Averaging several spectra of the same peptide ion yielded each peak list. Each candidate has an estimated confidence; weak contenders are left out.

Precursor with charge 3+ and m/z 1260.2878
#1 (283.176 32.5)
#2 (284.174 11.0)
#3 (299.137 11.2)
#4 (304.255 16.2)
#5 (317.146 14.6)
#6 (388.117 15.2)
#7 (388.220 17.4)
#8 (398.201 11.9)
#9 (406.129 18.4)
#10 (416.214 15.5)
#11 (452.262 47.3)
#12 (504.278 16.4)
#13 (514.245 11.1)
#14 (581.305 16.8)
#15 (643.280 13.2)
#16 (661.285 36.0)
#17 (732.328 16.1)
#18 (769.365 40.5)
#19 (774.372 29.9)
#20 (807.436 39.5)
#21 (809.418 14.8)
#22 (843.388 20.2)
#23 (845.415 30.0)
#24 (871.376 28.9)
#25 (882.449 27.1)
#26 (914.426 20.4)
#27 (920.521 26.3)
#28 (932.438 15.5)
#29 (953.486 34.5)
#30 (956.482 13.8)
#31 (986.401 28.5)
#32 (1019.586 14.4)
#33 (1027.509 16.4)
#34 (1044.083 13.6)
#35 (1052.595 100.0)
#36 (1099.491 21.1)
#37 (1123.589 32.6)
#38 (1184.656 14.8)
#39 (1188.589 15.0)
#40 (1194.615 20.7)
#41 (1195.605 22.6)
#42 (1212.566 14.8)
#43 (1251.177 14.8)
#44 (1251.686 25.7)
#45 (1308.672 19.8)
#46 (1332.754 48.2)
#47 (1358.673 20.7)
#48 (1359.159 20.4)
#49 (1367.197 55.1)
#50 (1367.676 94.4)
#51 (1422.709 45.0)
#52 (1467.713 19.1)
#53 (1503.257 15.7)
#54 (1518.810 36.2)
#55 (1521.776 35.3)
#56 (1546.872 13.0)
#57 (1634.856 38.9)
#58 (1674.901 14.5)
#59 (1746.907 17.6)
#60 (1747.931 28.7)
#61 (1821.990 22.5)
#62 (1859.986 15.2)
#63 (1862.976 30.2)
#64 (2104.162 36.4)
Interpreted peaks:
284.174: y2
388.117: EEM(ox)-H2O internal
406.129: EEM(ox) internal
452.262: y4
514.245: b5
581.305: y5
643.280: b6-H2O
661.285: b6
769.365: y7
774.372: b7
809.418: y16-NH3^2
845.415: b8
882.449: y8
914.426: b9-H2O
932.438: b9
953.486: y9
1027.509: b10-H2O
1123.589: y11
1194.615: y12
1195.605: b12-H2O
1308.672: y13
1358.673: y25-H2O^2
1359.159: y25-NH3^2
1367.676: y25^2
1422.709: y14
1467.713: y27^2
1503.257: y28^2
1521.776: y15
1634.856: y16
1747.931: y17
1862.976: y18
Interpretation: AAIEEM(ox)LASLPAEWC(cam)N(deam)IDILVNNAGLALGMEPAHK
Certainty: almost certain
Other possibilities: none in contention
PTMs: oxidation on M6, carbamidomethylation on C15 and deamidation on N16
Theoretical neutral mass: 3777.8416 Da
Matched intensity: 51%
Organism: Escherichia coli

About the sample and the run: Organism of origin: Escherichia coli. Fragmented using HCD.